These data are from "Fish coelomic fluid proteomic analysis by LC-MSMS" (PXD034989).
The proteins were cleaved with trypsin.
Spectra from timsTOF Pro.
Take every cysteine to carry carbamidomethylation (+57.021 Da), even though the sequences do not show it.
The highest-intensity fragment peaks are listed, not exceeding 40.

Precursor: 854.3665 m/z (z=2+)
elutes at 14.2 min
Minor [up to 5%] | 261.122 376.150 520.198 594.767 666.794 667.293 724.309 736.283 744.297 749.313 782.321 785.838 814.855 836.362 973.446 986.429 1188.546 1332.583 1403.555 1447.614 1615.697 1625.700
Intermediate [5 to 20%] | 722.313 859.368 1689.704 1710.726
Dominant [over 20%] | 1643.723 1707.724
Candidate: M(ox)IDGSSEIHCQETGK
Probability: 99%
Precursor mass error: -3.2 ppm; Intensity explained: 69%; Bonds covered: 7 of 14; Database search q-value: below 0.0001; Residues the ladder does not order: M1-I2, G4-S5, S6-E7, C10-E12, T13-K15
Identified fragments:
722.31: y6
859.37: y7
1188.55: y10
594.77: y10++
1332.58: y12
666.79: y12++
1447.61: y13
724.31: y13++
261.12: b2
376.15: b3
520.20: b5
736.28: b7
986.43: b9
1403.56: b12
744.30: b13-NH3++
1707.72: precursor